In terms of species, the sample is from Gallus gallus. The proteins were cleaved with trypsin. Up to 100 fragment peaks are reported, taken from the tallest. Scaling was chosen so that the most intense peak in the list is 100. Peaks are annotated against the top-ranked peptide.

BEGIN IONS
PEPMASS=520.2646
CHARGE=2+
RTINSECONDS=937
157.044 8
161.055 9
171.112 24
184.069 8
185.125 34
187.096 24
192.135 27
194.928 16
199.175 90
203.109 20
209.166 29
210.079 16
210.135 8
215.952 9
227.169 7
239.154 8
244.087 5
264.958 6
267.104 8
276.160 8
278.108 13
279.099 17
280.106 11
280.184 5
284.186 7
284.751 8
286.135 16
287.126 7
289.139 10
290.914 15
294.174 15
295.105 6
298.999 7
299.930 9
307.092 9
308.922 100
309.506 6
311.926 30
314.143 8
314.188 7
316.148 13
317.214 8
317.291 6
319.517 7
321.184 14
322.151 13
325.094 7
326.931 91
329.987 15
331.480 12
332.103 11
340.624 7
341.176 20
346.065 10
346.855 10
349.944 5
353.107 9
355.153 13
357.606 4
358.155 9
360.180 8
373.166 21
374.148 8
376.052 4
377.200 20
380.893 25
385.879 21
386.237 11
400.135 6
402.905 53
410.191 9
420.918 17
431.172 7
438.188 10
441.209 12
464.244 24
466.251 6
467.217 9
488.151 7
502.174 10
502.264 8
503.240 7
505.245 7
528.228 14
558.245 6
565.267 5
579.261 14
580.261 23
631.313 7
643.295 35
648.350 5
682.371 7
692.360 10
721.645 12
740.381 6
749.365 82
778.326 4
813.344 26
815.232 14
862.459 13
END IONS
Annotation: y2 at 294.174, y3 at 441.209, y4 at 528.228, y5 at 643.295, y5^2+ at 322.151, y7 at 813.344, b2 at 227.169, b3 at 284.186, y2-H2O at 276.160, y4-CH4SO at 464.244, y5-CH4SO at 579.261, y7-CH4SO at 749.365, b2-H2O at 209.166, a2 at 199.175
Rank 1: ILGIDSM[+15.9949]FK - 90%
Modified residues: oxidation on M7
Mass error: -26.3 ppm
Backbone bonds with an ion: 6 of 8
Order not shown by the fragments: F8-K9